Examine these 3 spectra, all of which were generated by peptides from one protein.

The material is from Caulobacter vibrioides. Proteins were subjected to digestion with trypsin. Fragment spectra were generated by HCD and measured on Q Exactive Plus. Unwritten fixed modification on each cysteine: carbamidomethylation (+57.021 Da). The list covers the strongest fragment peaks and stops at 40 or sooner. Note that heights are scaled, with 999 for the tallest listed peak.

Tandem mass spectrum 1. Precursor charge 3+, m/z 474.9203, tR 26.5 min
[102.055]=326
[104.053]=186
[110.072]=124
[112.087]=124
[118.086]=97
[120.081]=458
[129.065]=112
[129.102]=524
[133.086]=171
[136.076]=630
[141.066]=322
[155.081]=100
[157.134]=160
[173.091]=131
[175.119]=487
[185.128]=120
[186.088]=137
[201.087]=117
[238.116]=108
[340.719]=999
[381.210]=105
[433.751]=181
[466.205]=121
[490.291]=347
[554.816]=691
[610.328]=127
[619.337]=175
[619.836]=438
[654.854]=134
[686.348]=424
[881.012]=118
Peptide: GGAEELADHLVRR 0.99
Labelled peaks: 102.06 [Imm-E], 110.07 [Imm-H], 112.09 [Imm-R-NH3], 129.07 [internal GA], 157.13 [internal LA-CO], 173.09 [internal AE-CO], 175.12 [y1], 185.13 [internal LA], 186.09 [b3], 201.09 [internal AE], 340.72 [y5 2+], 433.75 [y7 2+], 490.29 [y8 2+], 554.82 [y9 2+], 610.33 [y10-H2O 2+], 619.34 [y10 2+], 654.85 [y11 2+]

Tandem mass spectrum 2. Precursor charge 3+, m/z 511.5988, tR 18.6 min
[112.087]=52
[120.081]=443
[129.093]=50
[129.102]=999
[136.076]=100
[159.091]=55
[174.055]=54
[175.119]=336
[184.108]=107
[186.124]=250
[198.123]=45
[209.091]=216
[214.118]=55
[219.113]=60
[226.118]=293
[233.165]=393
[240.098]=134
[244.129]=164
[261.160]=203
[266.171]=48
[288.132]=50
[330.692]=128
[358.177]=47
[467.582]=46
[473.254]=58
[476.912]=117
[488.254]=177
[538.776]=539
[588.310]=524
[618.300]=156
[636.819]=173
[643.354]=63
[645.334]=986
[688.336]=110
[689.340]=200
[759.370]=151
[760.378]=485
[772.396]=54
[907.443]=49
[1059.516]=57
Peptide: DKNVTWEETVRR 0.99
Labelled peaks: 112.09 [Imm-R-NH3], 159.09 [Imm-W], 175.12 [y1], 186.12 [internal NV-CO], 214.12 [internal NV], 226.12 [b2-H2O], 244.13 [b2], 266.17 [y4 2+], 288.13 [internal TW], 330.69 [y5 2+], 358.18 [b3], 473.25 [y11 3+], 488.25 [y7 2+], 538.78 [y8 2+], 588.31 [y9 2+], 636.82 [y10-NH3 2+], 643.35 [y5-NH3], 645.33 [y10 2+], 772.40 [y6-NH3], 1059.52 [y8-NH3]

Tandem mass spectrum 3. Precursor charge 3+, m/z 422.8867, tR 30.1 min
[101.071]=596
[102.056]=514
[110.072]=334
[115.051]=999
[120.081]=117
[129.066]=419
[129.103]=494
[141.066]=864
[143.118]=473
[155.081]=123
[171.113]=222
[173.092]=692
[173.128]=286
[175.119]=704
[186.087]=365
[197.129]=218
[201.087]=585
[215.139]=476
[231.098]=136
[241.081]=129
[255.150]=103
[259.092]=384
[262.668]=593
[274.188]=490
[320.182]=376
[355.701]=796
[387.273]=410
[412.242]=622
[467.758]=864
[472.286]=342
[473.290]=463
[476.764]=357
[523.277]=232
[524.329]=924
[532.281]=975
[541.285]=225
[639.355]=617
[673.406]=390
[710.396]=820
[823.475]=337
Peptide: GGAEELADHLVR 0.99
Labelled peaks: 101.07 [internal GA-CO], 102.06 [Imm-E], 110.07 [Imm-H], 115.05 [b2], 129.07 [internal GA], 173.09 [internal AE-CO], 175.12 [y1], 186.09 [b3], 201.09 [internal AE], 231.10 [internal EE-CO], 241.08 [internal EE-H2O], 259.09 [internal EE], 262.67 [y4 2+], 274.19 [y2], 320.18 [y5 2+], 355.70 [y6 2+], 387.27 [y3], 412.24 [y7 2+], 467.76 [y8-H2O 2+], 476.76 [y8 2+], 524.33 [y4], 532.28 [y9-H2O 2+], 541.29 [y9 2+], 639.36 [y5], 710.40 [y6], 823.48 [y7]

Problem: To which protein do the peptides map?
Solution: Glycosyltransferase (CCNA_01066, A0A0H3C6E6).

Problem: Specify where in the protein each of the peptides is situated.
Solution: GGAEELADHLVR (15-26), GGAEELADHLVRR (15-27), DKNVTWEETVRR (331-342).

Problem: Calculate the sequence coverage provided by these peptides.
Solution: Covered residues: 25/345 (7%).